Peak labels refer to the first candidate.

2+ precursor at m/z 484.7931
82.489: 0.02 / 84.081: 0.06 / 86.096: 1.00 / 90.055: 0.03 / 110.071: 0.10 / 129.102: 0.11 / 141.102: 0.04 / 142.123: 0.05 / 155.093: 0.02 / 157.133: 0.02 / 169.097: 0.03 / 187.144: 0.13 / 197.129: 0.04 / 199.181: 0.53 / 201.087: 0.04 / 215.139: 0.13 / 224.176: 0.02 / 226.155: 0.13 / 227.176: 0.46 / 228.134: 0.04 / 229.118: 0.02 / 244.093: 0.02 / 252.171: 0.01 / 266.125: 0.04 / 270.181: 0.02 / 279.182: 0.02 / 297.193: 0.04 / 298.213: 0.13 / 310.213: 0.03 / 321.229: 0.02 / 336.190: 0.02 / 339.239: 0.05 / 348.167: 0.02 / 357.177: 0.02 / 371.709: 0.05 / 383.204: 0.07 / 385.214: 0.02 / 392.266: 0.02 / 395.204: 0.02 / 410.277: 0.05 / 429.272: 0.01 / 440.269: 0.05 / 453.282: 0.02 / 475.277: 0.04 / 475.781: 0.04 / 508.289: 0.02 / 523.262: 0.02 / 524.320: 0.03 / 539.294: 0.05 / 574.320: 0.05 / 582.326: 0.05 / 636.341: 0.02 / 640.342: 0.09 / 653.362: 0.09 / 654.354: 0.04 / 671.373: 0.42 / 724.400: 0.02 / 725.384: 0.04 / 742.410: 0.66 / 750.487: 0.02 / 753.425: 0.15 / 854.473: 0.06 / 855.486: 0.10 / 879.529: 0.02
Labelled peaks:
84.081,immonium K-NH3
86.096,immonium L/I
90.055,y1
141.102,int AP-CO
169.097,int AP
199.181,a2
201.087,y2-H2O
226.155,int PK
227.176,b2
228.134,int LN
244.093,int NE
297.193,int APK
298.213,b3
310.213,b6-NH3 2+
336.190,y6 2+
339.239,int PKL
357.177,int LNE
371.709,y7 2+
410.277,int LAPK
440.269,b8 2+
453.282,int PKLN
574.320,y5
582.326,int PKLNE
653.362,y6-H2O
671.373,y6
724.400,y7-H2O
725.384,y7-NH3
742.410,y7
750.487,b7
855.486,y8
879.529,b8
Candidate: LLAPKLNEA
Confidence: 0.99
Chemical formula: C44H77N11O13
Calculated mass: 967.5702 Da
Precursor error: +1.5 ppm
Cleavages seen: 6 of 8
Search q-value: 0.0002
Measured neutral mass: 967.572 Da
Stretches of unproven order: K5-N7
Probable second peptide in the scan: ITLTGVHQV (2+), giving b2 215.139, y3 383.204, b4 429.272, y5 539.294, y6 640.342, y7 753.425, y8 854.473

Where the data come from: Species of origin: Homo sapiens. Sample details: run type: fraction series; strain: SK-N-MC expressing HLA-A*02:01; material: cells; health: Ewing sarcoma; treatment: interferon gamma; dose: 100 IU/mL; time: 24 h; extract: HLA class I peptides (bb7.2 immunoprecipitation); fraction: 6. These are peptides measured without any protease digest. Instrument: Orbitrap Fusion, HCD.